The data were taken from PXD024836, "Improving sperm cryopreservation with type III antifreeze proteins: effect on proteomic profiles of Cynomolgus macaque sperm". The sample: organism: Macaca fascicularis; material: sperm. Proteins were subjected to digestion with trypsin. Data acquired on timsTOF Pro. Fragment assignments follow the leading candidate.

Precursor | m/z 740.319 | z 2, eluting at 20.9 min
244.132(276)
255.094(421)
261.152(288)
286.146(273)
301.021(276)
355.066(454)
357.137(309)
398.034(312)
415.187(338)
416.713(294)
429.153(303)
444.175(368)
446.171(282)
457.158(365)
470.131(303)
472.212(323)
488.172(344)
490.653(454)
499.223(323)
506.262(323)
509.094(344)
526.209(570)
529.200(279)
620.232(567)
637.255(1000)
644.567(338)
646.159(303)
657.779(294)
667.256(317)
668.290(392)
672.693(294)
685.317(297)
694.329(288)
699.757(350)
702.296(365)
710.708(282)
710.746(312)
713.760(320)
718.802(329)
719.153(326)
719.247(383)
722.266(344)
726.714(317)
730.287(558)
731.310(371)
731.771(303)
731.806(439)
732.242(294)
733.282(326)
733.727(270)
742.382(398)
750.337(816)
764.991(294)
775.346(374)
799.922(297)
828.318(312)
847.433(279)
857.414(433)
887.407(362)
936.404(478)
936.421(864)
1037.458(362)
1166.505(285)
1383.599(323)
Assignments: {"y2": 261.152, "y5": 637.255, "y6": 750.337, "y7": 936.421, "y8": 1037.458, "y9": 1166.505, "b6": 730.287, "y2-NH3": 244.132, "y5-NH3": 620.232, "b5-H2O": 526.209, "p-H2O^2": 731.310, "p-NH3^2": 731.806}
Putative peptide: PSEETWITC[Carbamidomethyl]DNK 0.99
Molecular formula: C62H94N16O24S; Intensity explained: 27%; Backbone bonds with an ion: 6 of 11; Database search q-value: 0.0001; Precursor neutral mass: 1478.623 Da; Peptide ends: one end was not made by the enzyme; Residues whose order the peaks leave open: P1-E3, T8-D10, N11-K12